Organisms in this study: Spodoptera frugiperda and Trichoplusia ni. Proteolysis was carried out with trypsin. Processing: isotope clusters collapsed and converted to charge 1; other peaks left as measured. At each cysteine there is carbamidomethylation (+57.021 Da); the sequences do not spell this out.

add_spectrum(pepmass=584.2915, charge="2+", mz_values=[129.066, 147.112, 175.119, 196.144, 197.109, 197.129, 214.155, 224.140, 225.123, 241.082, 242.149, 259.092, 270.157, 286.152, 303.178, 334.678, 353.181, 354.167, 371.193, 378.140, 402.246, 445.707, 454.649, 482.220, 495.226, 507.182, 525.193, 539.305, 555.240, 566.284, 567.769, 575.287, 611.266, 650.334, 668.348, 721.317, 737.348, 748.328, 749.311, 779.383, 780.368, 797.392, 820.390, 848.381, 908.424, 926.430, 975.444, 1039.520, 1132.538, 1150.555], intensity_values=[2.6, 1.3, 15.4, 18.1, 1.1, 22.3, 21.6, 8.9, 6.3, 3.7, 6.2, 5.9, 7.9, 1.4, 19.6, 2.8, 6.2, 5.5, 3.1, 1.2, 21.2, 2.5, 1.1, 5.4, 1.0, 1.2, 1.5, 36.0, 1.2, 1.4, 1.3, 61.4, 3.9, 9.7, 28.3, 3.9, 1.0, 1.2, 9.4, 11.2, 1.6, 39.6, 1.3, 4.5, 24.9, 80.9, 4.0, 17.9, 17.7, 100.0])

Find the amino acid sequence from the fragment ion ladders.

The precursor ion at m/z 584.2915 carries charge 2+, so its neutral mass is 1166.568 Da.

Reading from the C-terminal end, the y series starts at water plus a proton (19.018):
y1 175.119: +156.101 = R
y2 303.178: +128.059 = Q
y3 402.246: +99.068 = V
y4 539.305: +137.059 = H
y5 668.348: +129.043 = E
y6 797.392: +129.044 = E
y7 926.430: +129.038 = E
y8 1039.520: +113.090 = L/I
Whole peptide (MH+) minus the last y ion: 128.06 = Q

With a proton (1.007) as the starting point, the b ladder from the N-terminus reads:
b2 242.149: +241.142 = a gap that may be L/I + Q (this step gives no order)
b3 371.193: +129.044 = E

Match: QLEEEHVQR, calculated mass 1166.568 Da. These steps cannot tell L from I.

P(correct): 99%
What each peak is: {"175.12": "y1", "214.16": "a2", "224.14": "b2-H2O", "225.12": "b2-NH3", "241.08": "internal EE-H2O", "242.15": "b2", "259.09": "internal EE", "270.16": "y4++", "286.15": "y2-NH3", "303.18": "y2", "334.68": "y5++", "353.18": "b3-H2O", "354.17": "b3-NH3", "371.19": "b3", "402.25": "y3", "482.22": "b4-H2O", "525.19": "internal EEEH", "539.31": "y4", "575.29": "precursor-H2O++", "611.27": "b5-H2O", "650.33": "y5-H2O", "668.35": "y5", "748.33": "b6-H2O", "749.31": "b6-NH3", "779.38": "y6-H2O", "780.37": "y6-NH3", "797.39": "y6", "848.38": "b7-NH3", "908.42": "y7-H2O", "926.43": "y7", "1039.52": "y8"}